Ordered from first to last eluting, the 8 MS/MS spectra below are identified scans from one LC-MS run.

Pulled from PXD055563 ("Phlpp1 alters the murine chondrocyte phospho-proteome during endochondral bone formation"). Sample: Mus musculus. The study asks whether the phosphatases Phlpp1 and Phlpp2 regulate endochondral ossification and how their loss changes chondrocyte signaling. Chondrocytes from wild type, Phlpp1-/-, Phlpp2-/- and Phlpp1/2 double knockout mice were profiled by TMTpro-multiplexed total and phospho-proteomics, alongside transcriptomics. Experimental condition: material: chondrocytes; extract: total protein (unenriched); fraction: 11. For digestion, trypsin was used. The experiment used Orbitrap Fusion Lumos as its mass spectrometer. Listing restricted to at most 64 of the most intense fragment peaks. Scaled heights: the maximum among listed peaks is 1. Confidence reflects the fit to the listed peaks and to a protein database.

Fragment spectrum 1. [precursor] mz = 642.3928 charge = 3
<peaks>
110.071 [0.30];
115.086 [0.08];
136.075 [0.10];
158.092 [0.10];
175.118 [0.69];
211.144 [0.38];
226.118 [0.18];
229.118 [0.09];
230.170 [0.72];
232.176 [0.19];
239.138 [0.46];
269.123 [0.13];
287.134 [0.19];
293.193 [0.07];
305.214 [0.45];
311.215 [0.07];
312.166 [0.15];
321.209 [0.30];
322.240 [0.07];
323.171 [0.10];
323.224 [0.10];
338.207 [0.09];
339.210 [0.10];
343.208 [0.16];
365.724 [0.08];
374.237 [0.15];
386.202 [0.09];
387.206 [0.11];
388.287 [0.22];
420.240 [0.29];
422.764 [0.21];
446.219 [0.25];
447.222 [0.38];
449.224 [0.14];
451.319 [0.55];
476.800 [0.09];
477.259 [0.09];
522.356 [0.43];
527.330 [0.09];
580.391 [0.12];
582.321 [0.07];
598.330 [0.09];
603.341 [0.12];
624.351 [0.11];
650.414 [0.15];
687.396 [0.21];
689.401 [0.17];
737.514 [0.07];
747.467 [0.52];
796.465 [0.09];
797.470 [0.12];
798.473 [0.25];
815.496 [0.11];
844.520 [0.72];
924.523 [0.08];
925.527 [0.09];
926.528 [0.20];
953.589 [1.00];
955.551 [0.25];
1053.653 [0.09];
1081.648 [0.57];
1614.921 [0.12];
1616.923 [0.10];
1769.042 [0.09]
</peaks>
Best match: (+304.21)-K(+304.21)TDQPPQAK(+304.21)
Chance of being right: 99%
Mass error: +0.1 ppm
Precursor neutral mass: 1924.157 Da
Fragment assignments: 305.21 -> tag ion, 323.17 -> internal QPP, 365.72 -> y4-NH3++, 374.24 -> y4++, 422.76 -> y5++, 451.32 -> y1+, 522.36 -> y2+, 650.41 -> y3+, 737.51 -> b1+, 747.47 -> y4+, 844.52 -> y5+, 953.59 -> b3+, 955.55 -> y6-NH3+, 1053.65 -> a4+, 1081.65 -> b4+

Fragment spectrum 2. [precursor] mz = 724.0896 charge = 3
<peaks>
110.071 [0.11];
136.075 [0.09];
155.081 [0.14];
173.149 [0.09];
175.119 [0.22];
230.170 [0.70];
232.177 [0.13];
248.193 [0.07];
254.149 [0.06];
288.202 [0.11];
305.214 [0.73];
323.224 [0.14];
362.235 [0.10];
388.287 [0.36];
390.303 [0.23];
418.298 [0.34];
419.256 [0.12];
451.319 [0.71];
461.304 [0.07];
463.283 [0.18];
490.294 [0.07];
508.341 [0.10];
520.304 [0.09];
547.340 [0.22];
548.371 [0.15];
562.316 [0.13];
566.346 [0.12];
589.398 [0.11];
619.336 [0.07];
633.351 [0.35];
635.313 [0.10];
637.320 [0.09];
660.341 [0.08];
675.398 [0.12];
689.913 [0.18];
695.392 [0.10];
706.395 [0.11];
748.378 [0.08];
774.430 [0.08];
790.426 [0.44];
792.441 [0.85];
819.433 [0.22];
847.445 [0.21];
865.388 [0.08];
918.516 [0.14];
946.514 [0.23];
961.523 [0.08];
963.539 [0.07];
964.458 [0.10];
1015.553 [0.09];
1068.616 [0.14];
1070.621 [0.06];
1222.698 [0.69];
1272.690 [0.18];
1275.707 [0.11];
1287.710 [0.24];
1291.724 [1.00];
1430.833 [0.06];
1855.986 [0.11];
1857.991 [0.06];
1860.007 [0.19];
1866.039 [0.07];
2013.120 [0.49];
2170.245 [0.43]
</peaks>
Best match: (+304.21)-IEQDGVK(+304.21)PEDK(+304.21)
Chance of being right: 99%
Mass error: +0.3 ppm
Precursor neutral mass: 2169.247 Da
Fragment assignments: 305.21 -> tag ion, 390.30 -> a1+, 418.30 -> b1+, 451.32 -> y1+, 547.34 -> b2+, 566.35 -> y2+, 589.40 -> internal GVK(+304.21), 675.40 -> b3+, 689.91 -> b7++, 695.39 -> y3+, 774.43 -> y4-H2O+, 790.43 -> b4+, 792.44 -> y4+, 847.45 -> b5+, 918.52 -> a6+, 946.51 -> b6+, 2170.25 -> p+

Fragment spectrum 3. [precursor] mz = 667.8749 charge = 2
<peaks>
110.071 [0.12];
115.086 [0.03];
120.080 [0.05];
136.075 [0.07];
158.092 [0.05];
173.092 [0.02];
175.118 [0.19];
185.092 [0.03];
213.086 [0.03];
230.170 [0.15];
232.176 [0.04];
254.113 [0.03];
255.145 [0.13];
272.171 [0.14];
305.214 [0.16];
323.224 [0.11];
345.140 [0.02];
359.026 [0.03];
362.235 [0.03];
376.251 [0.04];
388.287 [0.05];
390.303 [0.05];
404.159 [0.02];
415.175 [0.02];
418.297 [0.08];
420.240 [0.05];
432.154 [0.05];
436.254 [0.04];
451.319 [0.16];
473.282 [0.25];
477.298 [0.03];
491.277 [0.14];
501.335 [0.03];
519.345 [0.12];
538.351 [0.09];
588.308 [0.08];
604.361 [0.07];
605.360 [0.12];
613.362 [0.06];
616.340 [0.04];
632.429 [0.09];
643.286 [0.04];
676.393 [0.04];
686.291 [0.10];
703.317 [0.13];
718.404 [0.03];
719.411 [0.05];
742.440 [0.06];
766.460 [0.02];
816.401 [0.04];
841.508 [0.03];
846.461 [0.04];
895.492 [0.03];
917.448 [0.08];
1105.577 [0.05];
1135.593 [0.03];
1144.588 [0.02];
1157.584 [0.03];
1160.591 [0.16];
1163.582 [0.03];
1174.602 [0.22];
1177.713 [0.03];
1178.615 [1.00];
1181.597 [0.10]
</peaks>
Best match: (+304.21)-LTIPSSC(+57.02)PR
Chance of being right: 99%
Mass error: +0.3 ppm
Precursor neutral mass: 1333.735 Da
Fragment assignments: 158.09 -> y1-NH3+, 175.12 -> y1+, 255.15 -> y2-NH3+, 272.17 -> y2+, 305.21 -> tag ion, 390.30 -> a1+, 415.18 -> y3-NH3+, 418.30 -> b1+, 432.15 -> internal PSSC(+57.02), 501.34 -> b2-H2O+, 519.35 -> b2+, 632.43 -> b3+, 686.29 -> y6-NH3+, 703.32 -> y6+, 816.40 -> y7+, 917.45 -> y8+

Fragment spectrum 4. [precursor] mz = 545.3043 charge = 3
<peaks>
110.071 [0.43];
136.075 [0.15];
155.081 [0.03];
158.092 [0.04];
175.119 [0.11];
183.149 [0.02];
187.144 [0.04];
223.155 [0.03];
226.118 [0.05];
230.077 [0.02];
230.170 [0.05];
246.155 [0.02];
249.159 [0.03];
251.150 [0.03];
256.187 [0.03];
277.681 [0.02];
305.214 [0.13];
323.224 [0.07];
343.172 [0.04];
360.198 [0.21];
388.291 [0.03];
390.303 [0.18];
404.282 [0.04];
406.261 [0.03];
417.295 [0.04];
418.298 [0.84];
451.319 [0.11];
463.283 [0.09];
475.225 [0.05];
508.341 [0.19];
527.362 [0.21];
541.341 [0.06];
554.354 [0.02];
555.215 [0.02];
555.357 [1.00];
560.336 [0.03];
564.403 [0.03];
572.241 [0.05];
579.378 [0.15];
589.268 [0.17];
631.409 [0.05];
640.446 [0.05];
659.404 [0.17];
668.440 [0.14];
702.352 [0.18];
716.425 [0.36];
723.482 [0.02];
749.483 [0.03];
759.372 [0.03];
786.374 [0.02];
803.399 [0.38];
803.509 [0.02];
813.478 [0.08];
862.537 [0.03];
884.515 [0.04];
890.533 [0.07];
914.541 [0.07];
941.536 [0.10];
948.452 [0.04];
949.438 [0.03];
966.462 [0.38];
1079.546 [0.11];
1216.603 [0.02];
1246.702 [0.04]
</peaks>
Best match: (+304.21)-IHLYTLNDNAR
Chance of being right: 99%
Mass error: +0.1 ppm
Precursor neutral mass: 1632.891 Da
Fragment assignments: 110.07 -> imm. H, 136.08 -> imm. Y, 158.09 -> y1-NH3+, 175.12 -> y1+, 223.16 -> internal HL-CO, 230.08 -> internal ND, 246.16 -> y2+, 251.15 -> internal HL, 305.21 -> tag ion, 343.17 -> y3-NH3+, 360.20 -> y3+, 390.30 -> a1+, 418.30 -> b1+, 475.23 -> y4+, 527.36 -> a2+, 555.36 -> b2+, 572.24 -> y5-NH3+, 589.27 -> y5+, 640.45 -> a3+, 668.44 -> b3+, 702.35 -> y6+, 786.37 -> y7-NH3+, 803.40 -> y7+, 914.54 -> b5-H2O+, 948.45 -> y8-H2O+, 949.44 -> y8-NH3+, 966.46 -> y8+, 1079.55 -> y9+, 1216.60 -> y10+

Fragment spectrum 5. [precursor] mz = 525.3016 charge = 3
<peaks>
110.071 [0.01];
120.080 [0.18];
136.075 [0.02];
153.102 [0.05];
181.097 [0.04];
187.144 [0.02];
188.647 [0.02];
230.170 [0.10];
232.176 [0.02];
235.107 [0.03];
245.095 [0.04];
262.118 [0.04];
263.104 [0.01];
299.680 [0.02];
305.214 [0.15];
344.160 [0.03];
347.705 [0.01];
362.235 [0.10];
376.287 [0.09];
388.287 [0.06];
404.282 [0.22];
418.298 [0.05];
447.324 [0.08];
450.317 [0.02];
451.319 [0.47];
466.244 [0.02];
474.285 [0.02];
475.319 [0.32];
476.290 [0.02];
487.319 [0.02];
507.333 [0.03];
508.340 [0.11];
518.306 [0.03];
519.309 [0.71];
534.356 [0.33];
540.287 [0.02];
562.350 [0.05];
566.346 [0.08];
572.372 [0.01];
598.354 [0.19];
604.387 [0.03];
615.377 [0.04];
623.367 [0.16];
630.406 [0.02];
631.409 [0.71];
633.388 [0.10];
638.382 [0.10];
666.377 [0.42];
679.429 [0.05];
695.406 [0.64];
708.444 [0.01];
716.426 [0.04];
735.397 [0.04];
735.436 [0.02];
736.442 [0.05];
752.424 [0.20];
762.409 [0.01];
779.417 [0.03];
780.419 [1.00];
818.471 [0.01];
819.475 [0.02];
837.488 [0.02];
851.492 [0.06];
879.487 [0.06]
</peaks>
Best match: (+304.21)-VDFNVPM(+15.99)K(+304.21)
Chance of being right: 99%
Mass error: -0.1 ppm
Precursor neutral mass: 1572.883 Da
Fragment assignments: 120.08 -> imm. F, 235.11 -> internal DF-CO, 245.10 -> internal PM(+15.99), 262.12 -> internal FN, 263.10 -> internal DF, 299.68 -> y2++, 305.21 -> tag ion, 376.29 -> a1+, 404.28 -> b1+, 451.32 -> y1+, 519.31 -> b2+, 534.36 -> y2-CH4SO+, 598.35 -> y2+, 631.41 -> y3-CH4SO+, 638.38 -> a3+, 666.38 -> b3+, 695.41 -> y3+, 752.42 -> a4+, 762.41 -> b4-H2O+, 780.42 -> b4+, 851.49 -> a5+, 879.49 -> b5+

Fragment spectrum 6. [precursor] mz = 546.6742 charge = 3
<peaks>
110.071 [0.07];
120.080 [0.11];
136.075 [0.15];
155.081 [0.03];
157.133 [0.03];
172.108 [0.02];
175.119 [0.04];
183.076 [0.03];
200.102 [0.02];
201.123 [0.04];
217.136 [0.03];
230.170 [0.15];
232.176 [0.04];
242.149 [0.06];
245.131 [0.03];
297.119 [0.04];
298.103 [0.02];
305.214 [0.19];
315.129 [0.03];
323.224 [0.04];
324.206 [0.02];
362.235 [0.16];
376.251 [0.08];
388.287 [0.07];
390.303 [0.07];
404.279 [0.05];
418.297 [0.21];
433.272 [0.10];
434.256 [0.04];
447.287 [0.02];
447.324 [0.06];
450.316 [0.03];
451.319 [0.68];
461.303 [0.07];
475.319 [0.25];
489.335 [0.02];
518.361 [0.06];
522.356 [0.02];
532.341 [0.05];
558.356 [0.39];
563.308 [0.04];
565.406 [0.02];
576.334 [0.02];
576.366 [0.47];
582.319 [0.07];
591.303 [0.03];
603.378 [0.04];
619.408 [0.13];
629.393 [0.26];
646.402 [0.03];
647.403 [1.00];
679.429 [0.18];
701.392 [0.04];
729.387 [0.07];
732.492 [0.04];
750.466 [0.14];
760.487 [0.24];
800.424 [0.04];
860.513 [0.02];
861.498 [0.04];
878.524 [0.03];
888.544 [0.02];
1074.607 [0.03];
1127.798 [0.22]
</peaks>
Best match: (+304.21)-GITALQADIK(+304.21)
Chance of being right: 99%
Mass error: -0.1 ppm
Precursor neutral mass: 1637.001 Da
Fragment assignments: 172.11 -> internal QA-CO, 200.10 -> internal QA, 242.15 -> internal LQ, 305.21 -> tag ion, 315.13 -> internal QAD, 362.24 -> b1+, 447.32 -> a2+, 451.32 -> y1+, 475.32 -> b2+, 558.36 -> b3-H2O+, 576.37 -> b3+, 619.41 -> a4+, 629.39 -> b4-H2O+, 647.40 -> b4+, 679.43 -> y3+, 732.49 -> a5+, 750.47 -> y4+, 760.49 -> b5+, 860.51 -> y5-H2O+, 861.50 -> y5-NH3+, 878.52 -> y5+, 888.54 -> b6+, 1074.61 -> b8+

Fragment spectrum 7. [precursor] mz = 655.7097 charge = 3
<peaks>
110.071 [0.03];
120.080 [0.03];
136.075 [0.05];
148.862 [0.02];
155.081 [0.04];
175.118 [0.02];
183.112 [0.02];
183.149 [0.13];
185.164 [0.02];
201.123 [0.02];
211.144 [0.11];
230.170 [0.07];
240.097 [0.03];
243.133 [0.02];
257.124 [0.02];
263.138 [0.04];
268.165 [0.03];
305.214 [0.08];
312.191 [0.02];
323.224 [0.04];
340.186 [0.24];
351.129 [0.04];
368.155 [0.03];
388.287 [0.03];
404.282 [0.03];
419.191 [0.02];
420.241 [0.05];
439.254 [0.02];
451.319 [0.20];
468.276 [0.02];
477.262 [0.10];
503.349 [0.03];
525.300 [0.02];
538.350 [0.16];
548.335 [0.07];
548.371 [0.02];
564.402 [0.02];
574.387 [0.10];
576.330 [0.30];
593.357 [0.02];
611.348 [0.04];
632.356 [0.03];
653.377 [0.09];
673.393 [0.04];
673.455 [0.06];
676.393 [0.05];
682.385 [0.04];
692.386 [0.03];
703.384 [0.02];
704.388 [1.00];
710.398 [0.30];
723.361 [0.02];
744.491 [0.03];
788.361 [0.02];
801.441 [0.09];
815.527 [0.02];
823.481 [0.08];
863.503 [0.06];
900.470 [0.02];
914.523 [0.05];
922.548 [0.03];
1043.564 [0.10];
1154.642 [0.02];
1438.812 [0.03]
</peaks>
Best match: (+304.21)-DGVQPLEVLGDSK(+304.21)
Chance of being right: 99%
Mass error: -0.1 ppm
Precursor neutral mass: 1964.107 Da
Fragment assignments: 183.15 -> internal PL-CO, 211.14 -> internal PL, 243.13 -> internal LE, 305.21 -> tag ion, 340.19 -> internal PLE, 420.24 -> b1+, 439.25 -> internal PLEV, 451.32 -> y1+, 477.26 -> b2+, 538.35 -> y2+, 548.34 -> a3+, 576.33 -> b3+, 653.38 -> y3+, 676.39 -> a4+, 692.39 -> y4-H2O+, 704.39 -> b4+, 710.40 -> y4+, 801.44 -> b5+, 823.48 -> y5+, 914.52 -> b6+, 922.55 -> y6+, 1043.56 -> b7+

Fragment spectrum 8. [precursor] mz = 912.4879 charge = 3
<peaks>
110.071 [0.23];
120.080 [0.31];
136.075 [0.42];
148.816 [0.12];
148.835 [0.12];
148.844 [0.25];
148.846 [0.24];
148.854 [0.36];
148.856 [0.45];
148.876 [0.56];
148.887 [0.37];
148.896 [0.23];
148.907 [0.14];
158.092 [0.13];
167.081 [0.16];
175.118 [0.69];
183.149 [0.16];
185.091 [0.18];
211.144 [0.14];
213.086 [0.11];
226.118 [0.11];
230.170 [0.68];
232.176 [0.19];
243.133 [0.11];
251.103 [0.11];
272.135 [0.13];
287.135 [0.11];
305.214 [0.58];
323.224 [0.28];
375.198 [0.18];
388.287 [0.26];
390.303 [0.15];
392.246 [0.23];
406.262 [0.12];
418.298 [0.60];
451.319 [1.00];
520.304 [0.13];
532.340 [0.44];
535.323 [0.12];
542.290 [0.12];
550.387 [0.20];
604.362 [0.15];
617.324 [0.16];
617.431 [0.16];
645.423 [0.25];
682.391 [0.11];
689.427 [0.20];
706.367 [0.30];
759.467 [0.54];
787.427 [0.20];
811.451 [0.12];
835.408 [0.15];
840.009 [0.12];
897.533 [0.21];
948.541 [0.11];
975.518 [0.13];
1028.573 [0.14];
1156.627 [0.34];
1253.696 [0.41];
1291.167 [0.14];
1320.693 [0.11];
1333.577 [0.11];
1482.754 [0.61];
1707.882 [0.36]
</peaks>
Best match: (+304.21)-SQADK(+304.21)DYYQLQAVLEAER
Chance of being right: 99%
Mass error: -0.2 ppm
Precursor neutral mass: 2734.442 Da
Fragment assignments: 136.08 -> imm. Y, 158.09 -> y1-NH3+, 175.12 -> y1+, 287.14 -> y2-NH3+, 305.21 -> tag ion, 375.20 -> y3+, 392.25 -> b1+, 520.30 -> b2+, 617.32 -> y5+, 706.37 -> b4+, 787.43 -> y7+, 1028.57 -> y9+, 1156.63 -> y10+, 1253.70 -> b6+, 1482.75 -> y12+, 1707.88 -> b9+